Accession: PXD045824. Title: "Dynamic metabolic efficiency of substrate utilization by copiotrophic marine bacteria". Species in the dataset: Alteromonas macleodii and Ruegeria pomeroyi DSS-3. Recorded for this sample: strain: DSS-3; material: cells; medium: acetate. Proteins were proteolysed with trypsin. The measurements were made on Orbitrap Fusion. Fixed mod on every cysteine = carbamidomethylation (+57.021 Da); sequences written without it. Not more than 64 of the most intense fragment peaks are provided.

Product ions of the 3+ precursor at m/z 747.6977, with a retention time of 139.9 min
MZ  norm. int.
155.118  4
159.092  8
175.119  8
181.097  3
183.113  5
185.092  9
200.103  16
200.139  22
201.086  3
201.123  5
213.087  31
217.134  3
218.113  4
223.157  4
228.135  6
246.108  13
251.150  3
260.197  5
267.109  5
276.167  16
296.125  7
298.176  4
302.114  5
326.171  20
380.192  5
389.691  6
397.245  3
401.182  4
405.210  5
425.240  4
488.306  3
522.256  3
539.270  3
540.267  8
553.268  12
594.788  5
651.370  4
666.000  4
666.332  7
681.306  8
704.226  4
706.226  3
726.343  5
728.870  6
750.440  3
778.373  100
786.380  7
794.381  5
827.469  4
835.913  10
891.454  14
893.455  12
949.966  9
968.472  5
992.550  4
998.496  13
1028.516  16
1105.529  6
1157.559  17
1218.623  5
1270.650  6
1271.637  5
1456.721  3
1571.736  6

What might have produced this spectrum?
{"SGTPDIVDWIEHIPFEETR": "99%"}

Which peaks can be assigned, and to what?
m/z 778.373: y_6
m/z 213.087: PD internal
m/z 326.171: PDI internal
m/z 1157.559: y_9
m/z 1028.516: y_8
m/z 276.167: y_2
m/z 891.454: y_7
m/z 998.496: y_16++
m/z 246.108: b_3
m/z 553.268: b_6-H2O
m/z 835.913: y_13++
m/z 185.092: PD-CO internal
m/z 949.966: y_15++
m/z 159.092: immonium W
m/z 540.267: PDIVD internal
m/z 175.119: y_1
m/z 666.332: y_16+++ 13C
m/z 786.380: y_12++
m/z 728.870: y_11++
m/z 1270.650: y_10
m/z 1571.736: y_12
m/z 389.691: y_6++
m/z 380.192: IEH internal
m/z 726.343: PDIVDW internal
m/z 302.114: DW internal
m/z 267.109: EH internal
m/z 405.210: y_3
m/z 666.000: y_16+++
m/z 401.182: VDW internal
m/z 425.240: PDIV internal
m/z 223.157: HI-CO internal
m/z 218.113: a_3
m/z 1456.721: y_11
m/z 251.150: HI internal